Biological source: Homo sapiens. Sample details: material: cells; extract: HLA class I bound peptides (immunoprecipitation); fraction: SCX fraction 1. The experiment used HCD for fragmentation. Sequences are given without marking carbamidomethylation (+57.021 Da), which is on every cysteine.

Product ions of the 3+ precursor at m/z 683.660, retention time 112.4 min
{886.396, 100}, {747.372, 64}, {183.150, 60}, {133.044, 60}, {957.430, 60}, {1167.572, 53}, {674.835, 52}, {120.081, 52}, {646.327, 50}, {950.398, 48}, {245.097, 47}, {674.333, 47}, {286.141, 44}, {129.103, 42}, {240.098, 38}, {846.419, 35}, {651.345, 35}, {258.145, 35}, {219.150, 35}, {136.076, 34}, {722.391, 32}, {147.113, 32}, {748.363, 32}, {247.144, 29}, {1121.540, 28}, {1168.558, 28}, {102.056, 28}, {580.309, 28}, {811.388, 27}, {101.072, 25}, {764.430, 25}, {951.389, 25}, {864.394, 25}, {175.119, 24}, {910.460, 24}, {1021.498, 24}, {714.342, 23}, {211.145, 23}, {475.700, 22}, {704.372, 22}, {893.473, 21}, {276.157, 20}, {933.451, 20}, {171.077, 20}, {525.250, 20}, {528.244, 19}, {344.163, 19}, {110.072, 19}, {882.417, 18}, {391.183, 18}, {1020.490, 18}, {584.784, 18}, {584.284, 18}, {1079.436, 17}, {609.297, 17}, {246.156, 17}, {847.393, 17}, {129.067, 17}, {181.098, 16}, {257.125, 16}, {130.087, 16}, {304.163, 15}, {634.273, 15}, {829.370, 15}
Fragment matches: 147.113 -> y1 +K; 391.183 -> y3 +ED; 528.244 -> y4 +H; 714.342 -> y6 +SV; 829.370 -> y7 +N[Deamidated]; 886.396 -> y8 +G; 957.430 -> y9 +A; 1167.572 -> y11 +PL; 584.284 -> y11²⁺; 846.419 -> y16²⁺; 257.125 -> b2 +QQ; 609.297 -> b6; 722.391 -> b7 +L; 882.417 -> b8 +C; 129.103 -> y1-H2O; 130.087 -> y1-NH3; 240.098 -> b2-NH3; 704.372 -> b7-H2O; 864.394 -> b8-H2O; 101.072 -> a1; 525.250 -> int. PPGLC; 102.056 -> Imm-E; 110.072 -> Imm-H; 133.044 -> Imm-C(cam); 584.784 -> y11²⁺ iso1
Top hit: QQTPPGLCPLAGN[Deamidated]SVHEDK [98%]
PTMs: deamidation on N13
Molecular formula: C86H137N25O31S
Calculated mass: 2047.9633 Da
Explained intensity: 40%
From protein: Oligoribonuclease, mitochondrial (REXO2, Q9Y3B8)
Location: 130-148
Measured neutral mass: 2047.958 Da